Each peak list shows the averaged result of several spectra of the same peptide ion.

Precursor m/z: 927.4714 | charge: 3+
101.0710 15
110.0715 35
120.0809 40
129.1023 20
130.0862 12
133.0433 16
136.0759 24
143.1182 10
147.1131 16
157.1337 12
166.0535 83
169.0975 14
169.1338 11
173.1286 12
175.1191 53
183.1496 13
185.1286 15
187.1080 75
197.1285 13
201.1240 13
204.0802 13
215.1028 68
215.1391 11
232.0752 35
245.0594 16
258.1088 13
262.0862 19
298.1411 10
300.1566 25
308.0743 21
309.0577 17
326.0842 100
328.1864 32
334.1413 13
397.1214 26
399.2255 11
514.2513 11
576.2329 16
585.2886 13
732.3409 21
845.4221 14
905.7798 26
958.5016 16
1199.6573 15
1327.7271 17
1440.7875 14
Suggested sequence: DVIADAFLQQILLRPAEYDVIAC[+57.0215]M[+15.9949], 99%
PTMs: carbamidomethylation on C23 and oxidation on M24; Molecular formula: C124H198N30O38S2; Calculated mass: 2779.3925 Da; Explained intensity: 67%; Bonds covered: 9 of 23; Protein: Isocitrate dehydrogenase [NADP] (icd, P08200); Residues: 279-302; Taxon: Escherichia coli; Stretches of unproven order: D1-V2, F7-L12, L13-I21
Labelled peaks:
101.0710 15 Q immonium
110.0715 35 n/a
120.0809 40 F immonium
129.1023 20 n/a
130.0862 12 n/a
133.0433 16 C(cam) immonium
136.0759 24 Y immonium
143.1182 10 n/a
147.1131 16 n/a
157.1337 12 int IA-CO
166.0535 83 y1+
169.0975 14 int PA
169.1338 11 n/a
173.1286 12 n/a
175.1191 53 n/a
183.1496 13 n/a
185.1286 15 int IA
187.1080 75 a2+
197.1285 13 n/a
201.1240 13 n/a
204.0802 13 int AC[+57.0215]-CO
215.1028 68 b2+
215.1391 11 n/a
232.0752 35 int AC[+57.0215]
245.0594 16 n/a
258.1088 13 int ADA
262.0862 19 y2-CH4SO+
298.1411 10 int PAE
300.1566 25 int IAD
308.0743 21 y2-H2O+
309.0577 17 n/a
326.0842 100 y2+
328.1864 32 b3+
334.1413 13 int DAF
397.1214 26 y3+
399.2255 11 b4+
514.2513 11 b5+
576.2329 16 int PAEYD
585.2886 13 b6+
732.3409 21 n/a
845.4221 14 n/a
905.7798 26 n/a
958.5016 16 n/a
1199.6573 15 n/a
1327.7271 17 b12+
1440.7875 14 n/a

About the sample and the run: Organism(s): Escherichia coli. Note that fragmentation was by HCD.